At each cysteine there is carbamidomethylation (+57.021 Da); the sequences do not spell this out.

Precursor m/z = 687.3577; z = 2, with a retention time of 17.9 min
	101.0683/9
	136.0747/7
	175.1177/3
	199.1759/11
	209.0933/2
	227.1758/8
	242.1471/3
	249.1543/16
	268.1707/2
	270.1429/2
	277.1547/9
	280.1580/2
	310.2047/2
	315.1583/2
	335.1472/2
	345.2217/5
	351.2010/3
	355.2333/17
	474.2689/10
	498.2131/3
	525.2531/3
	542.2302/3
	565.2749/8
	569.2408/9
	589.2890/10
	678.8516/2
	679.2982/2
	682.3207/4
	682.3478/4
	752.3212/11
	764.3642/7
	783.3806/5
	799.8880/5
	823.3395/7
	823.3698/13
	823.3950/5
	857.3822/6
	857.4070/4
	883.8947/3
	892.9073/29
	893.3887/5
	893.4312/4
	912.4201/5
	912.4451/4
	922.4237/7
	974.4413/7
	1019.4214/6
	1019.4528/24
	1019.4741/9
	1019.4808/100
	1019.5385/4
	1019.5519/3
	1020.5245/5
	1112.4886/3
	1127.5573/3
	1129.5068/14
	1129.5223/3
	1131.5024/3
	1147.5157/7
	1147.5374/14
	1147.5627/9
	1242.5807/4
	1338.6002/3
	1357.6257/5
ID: LIQPVAM[Dioxidation]DEGLR (highly likely)
Chemical formula: C58H100N16O20S | Calculated monoisotopic mass: 1372.7021 Da | Mass error: -0.9 ppm | Explained intensity: 42% | Cleavages seen: 9 of 11 | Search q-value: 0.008 | Neutral mass: 1372.701 Da | Order not fixed by the main ion series: G10-L11
Marked peaks: y1 at 175.1177; b2 at 227.1758; int IQ at 242.1471; y3 at 345.2217; b3 at 355.2333; y4 at 474.2689; y10-H2O(2+) at 565.2749; y5 at 589.2890; p-NH3(2+) at 678.8516; y6 at 752.3212; y7 at 823.3698; y8 at 922.4237; y9 at 1019.4808; y10-H2O at 1129.5223; y10 at 1147.5374

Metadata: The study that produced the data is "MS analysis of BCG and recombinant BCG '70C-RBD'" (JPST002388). The study checks expression of a recombinant fusion protein (MPB70 C-terminal region with the SARS-CoV-2 spike receptor-binding domain) in Mycobacterium bovis BCG. Culture filtrate and cell lysate of parental BCG and recombinant BCG 70C-RBD were separated by SDS-PAGE, and bands near 40 and 60 kDa were analysed by LC-MS/MS. Experimental condition: organism: Mycobacterium bovis BCG; medium: Sauton medium; extract: SDS-PAGE gel band, in-gel trypsin digest. Cleavage enzyme: trypsin. Acquired on TripleTOF 5600.